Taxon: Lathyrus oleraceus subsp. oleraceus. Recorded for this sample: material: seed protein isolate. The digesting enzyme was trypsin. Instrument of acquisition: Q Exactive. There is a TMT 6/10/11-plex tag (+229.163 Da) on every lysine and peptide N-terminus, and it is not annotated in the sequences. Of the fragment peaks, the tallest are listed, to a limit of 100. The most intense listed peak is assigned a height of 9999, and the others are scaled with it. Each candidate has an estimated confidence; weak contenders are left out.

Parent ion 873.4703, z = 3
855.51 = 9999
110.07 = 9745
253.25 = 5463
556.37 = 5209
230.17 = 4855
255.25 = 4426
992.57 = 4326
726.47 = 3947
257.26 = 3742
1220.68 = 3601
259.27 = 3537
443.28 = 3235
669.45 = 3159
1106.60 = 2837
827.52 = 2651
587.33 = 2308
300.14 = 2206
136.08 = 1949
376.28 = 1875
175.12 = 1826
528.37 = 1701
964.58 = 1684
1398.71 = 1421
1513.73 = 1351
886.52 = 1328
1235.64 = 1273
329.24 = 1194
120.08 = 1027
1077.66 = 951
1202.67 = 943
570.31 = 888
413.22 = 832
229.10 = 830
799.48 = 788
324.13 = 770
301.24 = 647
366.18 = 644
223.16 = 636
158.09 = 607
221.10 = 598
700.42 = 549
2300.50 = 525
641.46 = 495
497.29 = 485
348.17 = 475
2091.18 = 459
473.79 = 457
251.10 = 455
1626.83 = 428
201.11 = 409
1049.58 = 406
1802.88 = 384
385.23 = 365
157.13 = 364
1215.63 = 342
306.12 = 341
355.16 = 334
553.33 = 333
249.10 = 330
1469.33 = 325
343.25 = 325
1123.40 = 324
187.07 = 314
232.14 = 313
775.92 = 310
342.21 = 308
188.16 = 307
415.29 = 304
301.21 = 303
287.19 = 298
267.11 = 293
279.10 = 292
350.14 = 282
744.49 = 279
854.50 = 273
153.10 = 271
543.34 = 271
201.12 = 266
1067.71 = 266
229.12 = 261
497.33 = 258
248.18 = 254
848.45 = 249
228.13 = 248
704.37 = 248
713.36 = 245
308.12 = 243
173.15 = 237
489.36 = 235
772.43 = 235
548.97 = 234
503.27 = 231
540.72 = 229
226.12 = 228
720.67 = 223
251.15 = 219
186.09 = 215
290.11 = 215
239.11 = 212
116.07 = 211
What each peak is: y1 at 175.12, y5 at 587.33, y6 at 700.42, y7 at 799.48, y8 at 886.52, y9 at 1049.58, y10 at 1106.60, y11 at 1235.64, y12 at 1398.71, y13 at 1513.73, y14 at 1626.83, b1 at 329.24, b2 at 443.28, b3 at 556.37, b4 at 669.45, b5 at 726.47, b6 at 855.51, b7 at 992.57, b8^2 at 553.33, b9 at 1220.68, y1-NH3 at 158.09, y3-NH3 at 342.21, y5-NH3 at 570.31, b9-H2O at 1202.67, b14-NH3 at 1802.88, a1 at 301.24, a2 at 415.29, a3 at 528.37, a4 at 641.46, a6 at 827.52, a7 at 964.58, internal GE at 187.07, internal PM-CO at 201.11, internal ID-CO at 201.12, internal HI-CO at 223.16, internal NL at 228.13, internal PM at 229.10, internal ID at 229.12, internal EH-CO at 239.11, internal EH-H2O at 249.10, internal YS at 251.10, internal HI at 251.15, internal EH at 267.11, internal DY at 279.10, internal GYS-H2O at 290.11, internal PMA at 300.14, internal GEH-H2O at 306.12, internal GYS at 308.12, internal GEH at 324.13, internal YEG at 350.14, internal HID at 366.18, internal LPMA at 413.22, imm(H) at 110.07, imm(Y) at 136.08, intact tag at 230.17
Possible sequences:
- VNLIGEHIDYEGYSVLPMAIR	secure
Modified residues: only the fixed ones; Formula: C116[13C]4H189N28[15N]O34S; Calculated mass: 2617.3777 Da; Mass error: +4.3 ppm; Cleavages seen: 17 of 20; Observed mass: 2617.389 Da; Residues the ladder does not order: P17-I20